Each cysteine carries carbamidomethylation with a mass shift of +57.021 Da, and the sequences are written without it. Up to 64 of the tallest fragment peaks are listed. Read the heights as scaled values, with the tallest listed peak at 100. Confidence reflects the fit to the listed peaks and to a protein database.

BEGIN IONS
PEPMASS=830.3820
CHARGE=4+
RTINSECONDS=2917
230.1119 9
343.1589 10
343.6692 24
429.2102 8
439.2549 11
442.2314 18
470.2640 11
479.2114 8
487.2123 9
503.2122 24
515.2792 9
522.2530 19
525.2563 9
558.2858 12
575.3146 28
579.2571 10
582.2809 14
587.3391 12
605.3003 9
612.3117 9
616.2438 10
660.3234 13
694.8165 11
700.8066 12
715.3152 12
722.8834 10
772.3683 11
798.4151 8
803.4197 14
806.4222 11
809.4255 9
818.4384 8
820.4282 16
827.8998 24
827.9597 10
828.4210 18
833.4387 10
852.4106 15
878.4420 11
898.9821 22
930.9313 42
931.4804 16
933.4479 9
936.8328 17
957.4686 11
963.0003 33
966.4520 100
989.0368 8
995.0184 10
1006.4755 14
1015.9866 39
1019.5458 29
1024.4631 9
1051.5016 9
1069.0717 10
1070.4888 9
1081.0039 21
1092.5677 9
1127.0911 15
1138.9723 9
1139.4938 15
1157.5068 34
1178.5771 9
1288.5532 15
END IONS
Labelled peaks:
* 575.3146 = y5
* 803.4197 = y7
* 931.4804 = y8
* 930.9313 = y16²⁺
* 966.4520 = y17²⁺
* 1015.9866 = y18²⁺
* 798.4151 = b7
* 1157.5068 = b10
* 579.2571 = b10²⁺
* 1288.5532 = b11
* 1024.4631 = b27³⁺
* 230.1119 = y4-NH3²⁺
* 558.2858 = y5-NH3
* 1139.4938 = b10-H2O
* 429.2102 = internal VNNT
* 442.2314 = internal EALQ
* 470.2640 = internal LQDI
Rank 1: HGITFELDDEMVADDDDREALQDIVNNTK (fairly high)
Molecular formula: C138H216N38O55S
Calculated monoisotopic mass: 3317.4994 Da
Error: -0.2 ppm
Explained intensity: 39%
Cleavages seen: 9 of 28
Neutral mass: 3317.499 Da
Order not fixed by the main ion series: H1-L7, D8-E10, D14-L21, D23-I24, V25-N27, T28-K29

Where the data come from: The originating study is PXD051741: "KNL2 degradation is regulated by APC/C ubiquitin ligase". Source species: Arabidopsis thaliana. The protein sample was treated with trypsin for digestion. The instrument in this experiment was maXis.